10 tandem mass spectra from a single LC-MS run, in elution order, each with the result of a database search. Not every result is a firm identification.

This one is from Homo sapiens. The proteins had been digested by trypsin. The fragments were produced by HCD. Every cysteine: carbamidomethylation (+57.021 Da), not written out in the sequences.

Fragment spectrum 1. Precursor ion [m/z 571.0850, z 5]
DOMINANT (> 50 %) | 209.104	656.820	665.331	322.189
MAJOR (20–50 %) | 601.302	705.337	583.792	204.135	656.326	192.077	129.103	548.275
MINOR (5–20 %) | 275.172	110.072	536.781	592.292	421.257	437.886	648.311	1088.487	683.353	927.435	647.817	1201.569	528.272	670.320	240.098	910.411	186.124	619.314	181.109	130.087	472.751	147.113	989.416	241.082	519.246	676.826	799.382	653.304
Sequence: AHIVFDFHQAADGIQEQQRQEQAGK
ID confidence: firm
Modified residues: none
Intensity explained: 80%
Bonds covered: 16 of 24
Stretches of unproven order: A1-H2, F5-D6, F7-Q9, Q18-Q22
Fragment assignments: y1 = 147.113; y2 = 204.135; y3 = 275.172; y8^2 = 472.751; y9^2 = 536.781; y10^2 = 601.302; y11^2 = 665.331; b2 = 209.104; b3 = 322.189; b4 = 421.257; b6 = 683.353; b9^2 = 548.275; b10^2 = 583.792; b11^2 = 619.314; b12^2 = 676.826; b13^2 = 705.337; y1-H2O = 129.103; y1-NH3 = 130.087; y2-H2O = 186.124; y9-NH3^2 = 528.272; y10-H2O^2 = 592.292; y11-H2O^2 = 656.326; y11-NH3^2 = 656.820; y14-NH3^2 = 799.382; a2 = 181.109; imm(H) = 110.072

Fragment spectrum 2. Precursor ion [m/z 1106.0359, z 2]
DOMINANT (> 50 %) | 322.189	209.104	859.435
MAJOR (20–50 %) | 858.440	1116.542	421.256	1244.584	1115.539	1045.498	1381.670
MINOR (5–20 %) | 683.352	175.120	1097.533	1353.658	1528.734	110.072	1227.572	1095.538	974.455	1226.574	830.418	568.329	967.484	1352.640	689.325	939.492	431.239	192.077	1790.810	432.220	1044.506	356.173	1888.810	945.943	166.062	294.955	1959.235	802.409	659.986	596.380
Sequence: AHIVFDFHQAADGIQEQQ[Deamidated]R
ID confidence: speculative
Could also be: AHIVFDFHQAADGIQ[Deamidated]EQQR, speculative; AHIVFDFHQAADGIQEQ[Deamidated]QR, speculative
The doubt is over which residue is modified.
Fragment assignments for the first candidate: y1 = 175.120; y3 = 432.220; y5 = 689.325; y6 = 802.409; y7 = 859.435; y8 = 974.455; y9 = 1045.498; y10 = 1116.542; y11 = 1244.584; y12 = 1381.670; y13 = 1528.734; y15 = 1790.810; b2 = 209.104; b3 = 322.189; b4 = 421.256; b5 = 568.329; b6 = 683.352; b7 = 830.418; b8 = 967.484; b9 = 1095.538; b12 = 1352.640; y11-H2O = 1226.574; y11-NH3 = 1227.572; b17-NH3^2 = 945.943; a8 = 939.492; p-NH3^2 = 1097.533; imm(H) = 110.072

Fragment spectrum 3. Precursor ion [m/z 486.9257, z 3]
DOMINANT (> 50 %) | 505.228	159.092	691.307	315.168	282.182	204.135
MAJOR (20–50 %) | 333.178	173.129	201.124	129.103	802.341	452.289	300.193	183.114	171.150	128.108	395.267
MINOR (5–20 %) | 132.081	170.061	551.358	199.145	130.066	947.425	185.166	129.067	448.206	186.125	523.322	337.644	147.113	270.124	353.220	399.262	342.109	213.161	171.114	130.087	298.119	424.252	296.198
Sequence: VTVVLGAQWGDEGK
ID confidence: firm
Modified residues: none
Intensity explained: 81%
Bonds covered: 10 of 13
Stretches of unproven order: V1-T2, G6-Q8
Fragment assignments: y1 = 147.113; y2 = 204.135; y3 = 333.178; y4 = 448.206; y5 = 505.228; y6 = 691.307; y9 = 947.425; b2 = 201.124; b3 = 300.193; b4 = 399.262; y1-H2O = 129.103; y1-NH3 = 130.087; y2-H2O = 186.125; y3-H2O = 315.168; y6-NH3^2 = 337.644; y7-NH3 = 802.341; b2-H2O = 183.114; b3-H2O = 282.182; b6-H2O = 551.358; a2 = 173.129; internal GA = 129.067; internal LG = 171.114; internal VV-CO = 171.150; internal VL-CO = 185.166; internal VV = 199.145; internal VL = 213.161; imm(W) = 159.092

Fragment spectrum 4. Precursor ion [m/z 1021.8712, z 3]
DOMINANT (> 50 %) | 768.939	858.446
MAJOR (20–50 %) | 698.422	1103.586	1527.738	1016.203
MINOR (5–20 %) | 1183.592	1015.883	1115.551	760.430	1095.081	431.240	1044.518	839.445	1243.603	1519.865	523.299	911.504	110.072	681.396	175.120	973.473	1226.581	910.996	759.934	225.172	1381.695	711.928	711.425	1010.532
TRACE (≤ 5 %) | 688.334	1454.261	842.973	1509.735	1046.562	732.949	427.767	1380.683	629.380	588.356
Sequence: RLIISDRAHIVFDFHQAADGIQEQQR
ID confidence: firm
Modified residues: none
Intensity explained: 91%
Bonds covered: 15 of 25
Stretches of unproven order: L2-D6, A8-I10, V11-F12, G20-I21, Q22-E23
Fragment assignments: y1 = 175.120; y3 = 431.240; y5 = 688.334; y7 = 858.446; y8 = 973.473; y9 = 1044.518; y10 = 1115.551; y11 = 1243.603; y12 = 1380.683; y13 = 1527.738; y20^2 = 1183.592; y25^2 = 1454.261; b6 = 698.422; b7^2 = 427.767; b10^2 = 588.356; b12^2 = 711.425; b13^2 = 768.939; b15^2 = 910.996; b19^2 = 1103.586; y11-NH3 = 1226.581; y13-H2O = 1509.735; b6-NH3 = 681.396; b9-NH3^2 = 523.299; b11-NH3^2 = 629.380; b13-H2O^2 = 759.934; b13-NH3^2 = 760.430; b19-NH3^2 = 1095.081; p-NH3^3 = 1016.203; imm(H) = 110.072; b12^2 iso1 = 711.928; b15^2 iso1 = 911.504; y12 iso1 = 1381.695

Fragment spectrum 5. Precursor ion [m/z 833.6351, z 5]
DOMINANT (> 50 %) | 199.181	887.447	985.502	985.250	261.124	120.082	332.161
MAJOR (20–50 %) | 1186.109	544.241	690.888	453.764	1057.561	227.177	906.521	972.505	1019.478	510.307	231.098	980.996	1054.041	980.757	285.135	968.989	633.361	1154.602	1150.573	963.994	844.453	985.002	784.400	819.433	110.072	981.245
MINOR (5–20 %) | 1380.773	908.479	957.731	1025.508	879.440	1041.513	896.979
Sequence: LIISDRAHIVFDFHQAADGIQEQQRQEQAGKNLGTTK as its M+1 isotope
ID confidence: good
Modified residues: none
Intensity explained: 47%
Bonds covered: 11 of 36
Stretches of unproven order: I3-H8, V10-D12, H14-Q15, A16-D18, E22-K31, N32-K37
Fragment assignments: y6 = 633.361; y16^2 = 908.479; y17^2 = 972.505; y19^2 = 1057.561; y22^2 = 1186.109; y24^3 = 879.440; b2 = 227.177; b8 = 906.521; b8^2 = 453.764; b9^2 = 510.307; b12 = 1380.773; b12^2 = 690.888; b15^2 = 896.979; b19^2 = 1054.041; y17-NH3^2 = 963.994; a2 = 199.181; internal FH = 285.135; imm(H) = 110.072; imm(F) = 120.082

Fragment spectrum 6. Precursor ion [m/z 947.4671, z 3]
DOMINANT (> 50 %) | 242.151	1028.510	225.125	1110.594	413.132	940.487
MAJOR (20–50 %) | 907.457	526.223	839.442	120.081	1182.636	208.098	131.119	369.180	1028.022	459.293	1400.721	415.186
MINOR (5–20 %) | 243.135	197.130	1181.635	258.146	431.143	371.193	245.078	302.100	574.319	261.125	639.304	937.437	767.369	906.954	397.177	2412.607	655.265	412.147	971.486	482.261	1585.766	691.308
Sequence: LQEGDEILELNGESMAGLTHQDALQK as its M+1 isotope
ID confidence: good
Modified residues: none
Intensity explained: 63%
Bonds covered: 12 of 25
Stretches of unproven order: L1-Q2, G4-I7, L10-N11, G12-M15, G17-L18, H20-Q21, A23-K26
Fragment assignments: y4 = 459.293; y5 = 574.319; y7 = 839.442; y8 = 940.487; y10 = 1110.594; y11 = 1181.635; y15 = 1585.766; y17^2 = 906.954; y18^2 = 971.486; y19^2 = 1028.022; b2 = 242.151; b3 = 371.193; y2-NH3 = 258.146; b2-NH3 = 225.125; b5-NH3 = 526.223; b6-NH3 = 655.265; b7-H2O = 767.369; internal EI = 243.135; internal DE = 245.078; internal EGD = 302.100; internal GDEI = 415.186; internal EGDE = 431.143; y17^2 iso1 = 907.457; y11 iso1 = 1182.636

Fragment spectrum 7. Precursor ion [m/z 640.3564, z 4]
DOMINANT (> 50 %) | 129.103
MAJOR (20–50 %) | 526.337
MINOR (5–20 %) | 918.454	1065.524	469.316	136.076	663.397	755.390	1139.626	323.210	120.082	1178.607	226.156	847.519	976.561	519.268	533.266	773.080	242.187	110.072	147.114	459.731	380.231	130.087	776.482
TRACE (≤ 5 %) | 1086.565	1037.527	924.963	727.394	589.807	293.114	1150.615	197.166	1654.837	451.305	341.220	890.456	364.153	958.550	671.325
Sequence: IKPMVRDGVYFLYEALHGPPKK
ID confidence: good
Modified residues: none
Intensity explained: 67%
Bonds covered: 9 of 21
Stretches of unproven order: I1-K2, P3-L12, P19-K21
Fragment assignments: y1 = 147.114; y4 = 469.316; y5 = 526.337; y6 = 663.397; y7 = 776.482; y8 = 847.519; y9 = 976.561; y10 = 1139.626; y20^3 = 773.080; b2 = 242.187; y1-H2O = 129.103; y1-NH3 = 130.087; y4-H2O = 451.305; y7-NH3^2 = 380.231; y9-H2O = 958.550; internal PPK = 323.210; internal YEA = 364.153; imm(H) = 110.072; imm(F) = 120.082; imm(Y) = 136.076

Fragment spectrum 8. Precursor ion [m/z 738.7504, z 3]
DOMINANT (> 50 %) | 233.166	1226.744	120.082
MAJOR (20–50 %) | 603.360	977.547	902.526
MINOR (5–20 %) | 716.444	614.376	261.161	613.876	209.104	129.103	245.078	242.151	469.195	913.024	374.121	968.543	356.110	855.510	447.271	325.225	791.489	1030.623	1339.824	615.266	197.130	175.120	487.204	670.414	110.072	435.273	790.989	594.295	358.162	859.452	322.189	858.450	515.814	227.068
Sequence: FIEDELQIPVKWIGVGKSR
ID confidence: firm
Modified residues: none
Intensity explained: 87%
Bonds covered: 12 of 18
Stretches of unproven order: F1-I2, L6-Q7, P9-V10, G14-V15, G16-S18
Fragment assignments: y1 = 175.120; y4 = 447.271; y6 = 603.360; y7 = 716.444; y8 = 902.526; y9 = 1030.623; y9^2 = 515.814; y11 = 1226.744; y11^2 = 613.876; y12 = 1339.824; y12^2 = 670.414; y14^2 = 790.989; y15^2 = 855.510; y16^2 = 913.024; y17^2 = 977.547; b2 = 261.161; b17-NH3^2 = 968.543; a2 = 233.166; internal PV = 197.130; internal ED-H2O = 227.068; internal LQ = 242.151; internal ED = 245.078; internal PVK = 325.225; internal EDE-H2O = 356.110; internal IED = 358.162; internal EDE = 374.121; internal IEDE = 487.204; imm(F) = 120.082; y11^2 iso1 = 614.376; y14^2 iso1 = 791.489

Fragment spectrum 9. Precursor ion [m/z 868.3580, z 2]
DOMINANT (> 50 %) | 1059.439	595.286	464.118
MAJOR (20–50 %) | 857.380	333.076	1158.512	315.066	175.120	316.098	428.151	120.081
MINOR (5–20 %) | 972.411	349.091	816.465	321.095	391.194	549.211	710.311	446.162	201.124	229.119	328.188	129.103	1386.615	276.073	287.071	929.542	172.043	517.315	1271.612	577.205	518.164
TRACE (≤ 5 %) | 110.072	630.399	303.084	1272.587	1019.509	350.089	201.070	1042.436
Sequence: [Acetyl]-M[Oxidation]CDLVSDFDGFSER
ID confidence: good
Modified residues: acetylation on the N-terminus and oxidation on M1
Intensity explained: 52%
Bonds covered: 10 of 13
Stretches of unproven order: M1-C2, G10-F11, S12-E13
Fragment assignments: y1 = 175.120; y3 = 391.194; y5 = 595.286; y6 = 710.311; y7 = 857.380; y8 = 972.411; y9 = 1059.439; y10 = 1158.512; y11 = 1271.612; y12 = 1386.615; b2 = 350.089; internal DL-CO = 201.124; internal DL = 229.119; internal DLV = 328.188; imm(F) = 120.081

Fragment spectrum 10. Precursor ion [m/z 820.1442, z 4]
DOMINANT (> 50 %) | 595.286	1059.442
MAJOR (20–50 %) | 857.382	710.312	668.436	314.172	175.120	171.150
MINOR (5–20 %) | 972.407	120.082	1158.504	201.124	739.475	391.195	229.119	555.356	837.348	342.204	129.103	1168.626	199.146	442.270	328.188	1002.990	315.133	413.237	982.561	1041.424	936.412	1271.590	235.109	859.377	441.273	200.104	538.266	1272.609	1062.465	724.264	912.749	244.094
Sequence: GIGPVYSSKAARSGLRMCDLVSDFDGFSER
ID confidence: good
Modified residues: only the fixed ones
Intensity explained: 62%
Bonds covered: 10 of 29
Stretches of unproven order: G1-D19, S28-E29
Fragment assignments: y1 = 175.120; y3 = 391.195; y4 = 538.266; y5 = 595.286; y6 = 710.312; y7 = 857.382; y8 = 972.407; y9 = 1059.442; y10 = 1158.504; y11 = 1271.590; y9-H2O = 1041.424; internal DL-CO = 201.124; internal DL = 229.119; internal FS = 235.109; internal DLV = 328.188; imm(F) = 120.082